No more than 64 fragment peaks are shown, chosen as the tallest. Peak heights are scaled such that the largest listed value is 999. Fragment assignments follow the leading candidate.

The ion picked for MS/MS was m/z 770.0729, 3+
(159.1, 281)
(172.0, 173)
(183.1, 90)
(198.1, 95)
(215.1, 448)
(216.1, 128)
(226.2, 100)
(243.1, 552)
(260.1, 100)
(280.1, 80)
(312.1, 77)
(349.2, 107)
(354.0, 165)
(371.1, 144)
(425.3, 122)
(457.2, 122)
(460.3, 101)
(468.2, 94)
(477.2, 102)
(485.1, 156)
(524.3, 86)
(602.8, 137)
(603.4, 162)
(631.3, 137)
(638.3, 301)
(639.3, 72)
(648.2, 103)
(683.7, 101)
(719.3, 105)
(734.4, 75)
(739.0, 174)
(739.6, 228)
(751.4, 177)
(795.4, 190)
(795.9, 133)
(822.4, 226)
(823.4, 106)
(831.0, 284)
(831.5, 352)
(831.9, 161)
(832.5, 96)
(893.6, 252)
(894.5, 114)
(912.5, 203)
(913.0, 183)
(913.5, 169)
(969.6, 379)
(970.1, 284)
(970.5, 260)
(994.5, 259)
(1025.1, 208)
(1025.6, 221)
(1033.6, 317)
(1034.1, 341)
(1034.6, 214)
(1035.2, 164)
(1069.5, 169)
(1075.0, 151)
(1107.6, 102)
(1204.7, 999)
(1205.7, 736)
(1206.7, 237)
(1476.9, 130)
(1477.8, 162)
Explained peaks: 425.3 (y3 +YSR) | 524.3 (y4 +V) | 638.3 (y5 +N) | 751.4 (y6 +L) | 822.4 (y7 +A) | 893.6 (y8 +A) | 994.5 (y9 +T) | 1107.6 (y10 +L) | 1204.7 (y11 +P) | 1476.9 (y14 +GSK) | 739.0 (y14 2+) | 795.4 (y15 2+ +I) | 831.5 (y16 2+ +A) | 912.5 (y17 2+ +Y) | 969.6 (y18 2+ +N) | 1033.6 (y19 2+ +Q) | 1069.5 (y20 2+ +A) | 172.0 (b1 +(+57.02)-N) | 243.1 (b2 +A) | 371.1 (b3 +Q) | 648.2 (b5 +NY) | 719.3 (b6 +A) | 734.4 (y6-NH3) | 468.2 (b4-NH3) | 631.3 (b5-NH3) | 215.1 (a2) | 457.2 (a4) | 639.3 (y5 isotope) | 823.4 (y7 isotope) | 894.5 (y8 isotope) | 1205.7 (y11 isotope)
Call: (+57.02)-NAQNYAIGSKPLTAALNVYSR, highly likely, 85%
Mods: carbamidomethylation on the N-terminus
Elemental formula: C101H162N30O32
Theoretical neutral mass: 2307.1971 Da
Cleavages seen: 16 of 20
Residues the ladder does not order: G8-K10, Y19-R21

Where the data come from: The sample was sourced from Arabidopsis thaliana. Recorded for this sample: material: seedlings (2-week-old); extract: anti-GFP immunoprecipitate. Protease for the digest: trypsin. The instrument in this experiment was Orbitrap Fusion. MS2 resolution: low (0.5 m/z tolerance).